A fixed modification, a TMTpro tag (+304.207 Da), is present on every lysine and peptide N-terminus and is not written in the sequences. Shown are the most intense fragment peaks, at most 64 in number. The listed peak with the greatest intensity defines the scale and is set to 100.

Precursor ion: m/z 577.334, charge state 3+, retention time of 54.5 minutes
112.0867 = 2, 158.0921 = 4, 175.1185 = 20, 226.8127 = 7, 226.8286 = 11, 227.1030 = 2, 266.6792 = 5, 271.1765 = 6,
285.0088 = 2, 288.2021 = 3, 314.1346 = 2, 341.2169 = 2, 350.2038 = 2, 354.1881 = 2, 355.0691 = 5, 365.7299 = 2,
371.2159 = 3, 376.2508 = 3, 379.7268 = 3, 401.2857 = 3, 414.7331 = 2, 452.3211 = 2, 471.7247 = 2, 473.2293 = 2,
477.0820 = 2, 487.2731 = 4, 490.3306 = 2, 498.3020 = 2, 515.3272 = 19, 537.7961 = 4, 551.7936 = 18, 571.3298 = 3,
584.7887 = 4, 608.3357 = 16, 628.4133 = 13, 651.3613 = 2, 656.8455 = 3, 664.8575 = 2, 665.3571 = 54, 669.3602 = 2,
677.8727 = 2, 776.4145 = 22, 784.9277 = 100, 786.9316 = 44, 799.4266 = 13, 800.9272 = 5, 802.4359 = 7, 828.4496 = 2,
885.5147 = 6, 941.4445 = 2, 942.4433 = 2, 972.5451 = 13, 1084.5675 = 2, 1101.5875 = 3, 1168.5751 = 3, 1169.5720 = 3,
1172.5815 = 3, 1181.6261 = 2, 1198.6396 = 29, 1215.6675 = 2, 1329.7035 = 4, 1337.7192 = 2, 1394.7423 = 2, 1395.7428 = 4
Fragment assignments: [(175.1185, "y(1)+ +R"), (288.2021, "y(2)+ +L"), (401.2857, "y(3)+ +I"), (515.3272, "y(4)+ +N"), (628.4133, "y(5)+ +L"), (885.5147, "y(7)+ +QE"), (972.5451, "y(8)+ +S"), (1101.5875, "y(9)+ +E"), (1198.6396, "y(10)+ +P"), (677.8727, "y(11)++ +R"), (376.2508, "b(1)+ +A"), (266.6792, "b(2)++ +R"), (379.7268, "b(4)++ +PE"), (487.2731, "b(6)++ +SQ"), (551.7936, "b(7)++ +E"), (1215.6675, "b(8)+ +L"), (608.3357, "b(8)++"), (1329.7035, "b(9)+ +N"), (665.3571, "b(9)++"), (158.0921, "y(1)-NH3+"), (271.1765, "y(2)-NH3+"), (498.3020, "y(4)-NH3+"), (1337.7192, "y(11)-NH3+"), (669.3602, "y(11)-NH3++"), (371.2159, "b(4)-NH3++"), (828.4496, "b(5)-NH3+"), (414.7331, "b(5)-NH3++"), (1084.5675, "b(7)-H2O+"), (656.8455, "b(9)-NH3++"), (571.3298, "precursor-H2O+++"), (227.1030, "int(PE)"), (314.1346, "int(PES)"), (341.2169, "int(LNI)"), (112.0867, "imm R-NH3")]
Best candidate: ARPESQELNILR
Conf.: 99%
Modifications: only the fixed ones; Share of listed intensity explained: 50%; Backbone bonds with an ion: 11 of 11; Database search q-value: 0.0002; Measured neutral mass: 1728.980 Da

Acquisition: Enzyme used for proteolysis: trypsin. MS/MS acquired on Orbitrap Fusion Lumos.